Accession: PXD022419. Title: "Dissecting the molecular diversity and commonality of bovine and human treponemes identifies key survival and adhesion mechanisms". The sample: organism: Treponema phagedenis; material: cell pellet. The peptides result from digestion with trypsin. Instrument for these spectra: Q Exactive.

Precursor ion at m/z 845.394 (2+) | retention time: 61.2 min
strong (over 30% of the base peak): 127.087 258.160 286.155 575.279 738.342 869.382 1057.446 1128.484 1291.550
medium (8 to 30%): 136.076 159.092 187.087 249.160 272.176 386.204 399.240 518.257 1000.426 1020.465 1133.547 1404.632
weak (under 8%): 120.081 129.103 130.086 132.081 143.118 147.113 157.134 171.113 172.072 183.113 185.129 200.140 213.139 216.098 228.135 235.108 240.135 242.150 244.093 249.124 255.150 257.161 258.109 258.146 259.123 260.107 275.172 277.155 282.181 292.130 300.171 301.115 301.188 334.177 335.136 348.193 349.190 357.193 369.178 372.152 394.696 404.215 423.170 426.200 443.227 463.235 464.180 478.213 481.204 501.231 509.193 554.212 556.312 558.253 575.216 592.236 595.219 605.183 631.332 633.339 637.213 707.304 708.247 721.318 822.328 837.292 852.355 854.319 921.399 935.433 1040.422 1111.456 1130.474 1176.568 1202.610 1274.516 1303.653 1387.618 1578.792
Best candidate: VWLYAGMMYGNEQK
Certainty: very strong
Other candidates: n/a
Modifications: none | Calculated monoisotopic mass: 1688.7691 Da
Fragment ions: 129.103 = y(1)-H2O, 130.086 = y(1)-NH3, 136.076 = Imm-Y, 147.113 = y(1), 159.092 = Imm-W, 172.072 = int GN, 216.098 = int NE-CO, 235.108 = int YA, 244.093 = int NE, 249.160 = int LY-CO, 257.161 = y(2)-H2O, 258.109 = int EQ, 258.146 = y(2)-NH3, 258.160 = a(2), 260.107 = int AGM, 272.176 = int WL-CO, 275.172 = y(2), 277.155 = int LY, 286.155 = b(2), 292.130 = int YAG, 300.171 = int WL, 301.115 = int GNE, 335.136 = int YGN, 348.193 = int LYA, 372.152 = int NEQ, 386.204 = y(3)-H2O, 399.240 = b(3), 404.215 = y(3), 423.170 = int YAGM, 463.235 = int WLY, 464.180 = int YGNE, 501.231 = y(4)-NH3, 518.257 = y(4), 558.253 = y(5)-NH3, 575.279 = y(5), 633.339 = b(5), 721.318 = y(6)-NH3, 738.342 = y(6), 852.355 = y(7)-NH3, 869.382 = y(7), 1000.426 = y(8), 1040.422 = y(9)-NH3, 1057.446 = y(9), 1111.456 = y(10)-NH3, 1128.484 = y(10), 1274.516 = y(11)-NH3, 1291.550 = y(11), 1404.632 = y(12)